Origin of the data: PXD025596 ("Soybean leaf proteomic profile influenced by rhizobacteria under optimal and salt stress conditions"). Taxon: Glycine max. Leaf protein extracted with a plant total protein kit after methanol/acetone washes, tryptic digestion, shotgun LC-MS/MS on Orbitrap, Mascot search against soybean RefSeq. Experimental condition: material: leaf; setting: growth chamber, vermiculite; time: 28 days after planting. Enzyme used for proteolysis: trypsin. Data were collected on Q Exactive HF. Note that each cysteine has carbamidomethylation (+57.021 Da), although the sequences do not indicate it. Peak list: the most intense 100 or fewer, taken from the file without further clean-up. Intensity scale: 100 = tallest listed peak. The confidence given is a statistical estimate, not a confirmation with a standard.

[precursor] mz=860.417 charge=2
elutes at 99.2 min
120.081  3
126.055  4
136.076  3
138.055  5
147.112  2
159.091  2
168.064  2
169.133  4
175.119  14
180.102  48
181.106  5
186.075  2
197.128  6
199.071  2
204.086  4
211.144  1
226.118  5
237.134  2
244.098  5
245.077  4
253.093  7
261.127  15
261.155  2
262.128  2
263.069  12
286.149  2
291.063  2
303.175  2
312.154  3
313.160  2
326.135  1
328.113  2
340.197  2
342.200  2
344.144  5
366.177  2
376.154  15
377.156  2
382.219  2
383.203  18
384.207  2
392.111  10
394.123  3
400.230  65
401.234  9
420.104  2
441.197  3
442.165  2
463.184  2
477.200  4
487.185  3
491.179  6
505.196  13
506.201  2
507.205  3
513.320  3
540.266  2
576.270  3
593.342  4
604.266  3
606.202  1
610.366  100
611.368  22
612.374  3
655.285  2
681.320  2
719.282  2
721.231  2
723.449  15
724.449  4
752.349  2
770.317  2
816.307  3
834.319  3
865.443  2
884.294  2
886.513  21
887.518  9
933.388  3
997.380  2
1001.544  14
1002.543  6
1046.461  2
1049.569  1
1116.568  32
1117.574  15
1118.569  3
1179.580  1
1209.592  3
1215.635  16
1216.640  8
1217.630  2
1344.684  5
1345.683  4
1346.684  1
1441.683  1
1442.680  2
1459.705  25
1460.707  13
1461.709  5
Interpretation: LM[Oxidation]DEVDDYIPIPQR
Match probability: 99%
Molecular formula: C75H118N18O26S | Calculated mass: 1718.8185 Da | Explained intensity: 81% | Cleavages seen: 11 of 13 | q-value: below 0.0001 | Measured neutral mass: 1718.819 Da
Peak labels: 175.119 is y1 | 303.175 is y2 | 400.230 is y3 | 610.366 is y5 | 723.449 is y6 | 886.513 is y7 | 1001.544 is y8 | 1116.568 is y9 | 1215.635 is y10 | 1344.684 is y11 | 1459.705 is y12 | 261.127 is b2 | 376.154 is b3 | 505.196 is b4 | 604.266 is b5 | 834.319 is b7 | 997.380 is b8 | 286.149 is y2-NH3 | 382.219 is y3-H2O | 383.203 is y3-NH3 | 593.342 is y5-NH3 | 1441.683 is y12-H2O | 1442.680 is y12-NH3 | 197.128 is b2-CH4SO | 312.154 is b3-CH4SO | 441.197 is b4-CH4SO | 487.185 is b4-H2O | 540.266 is b5-CH4SO | 770.317 is b7-CH4SO | 816.307 is b7-H2O | 933.388 is b8-CH4SO | 1046.461 is b9-CH4SO | 477.200 is a4 | 576.270 is a5 | 211.144 is internal IP | 226.118 is internal PQ | 245.077 is internal DE | 263.069 is internal M[Oxidation]D | 326.135 is internal DEV-H2O | 344.144 is internal DEV | 392.111 is internal M[Oxidation]DE | 394.123 is internal DDY | 491.179 is internal M[Oxidation]DEV | 507.205 is internal DDYI | 136.076 is Imm-Y | 262.128 is b2 iso1 | 377.156 is b3 iso1 | 384.207 is y3-NH3 iso1 | 401.234 is y3 iso1 | 506.201 is b4 iso1 | 611.368 is y5 iso1 | 612.374 is y5 iso2 | 724.449 is y6 iso1 | 887.518 is y7 iso1 | 1002.543 is y8 iso1 | 1117.574 is y9 iso1 | 1118.569 is y9 iso2 | 1216.640 is y10 iso1 | 1345.683 is y11 iso1 | 1346.684 is y11 iso2 | 1460.707 is y12 iso1 | 1461.709 is y12 iso2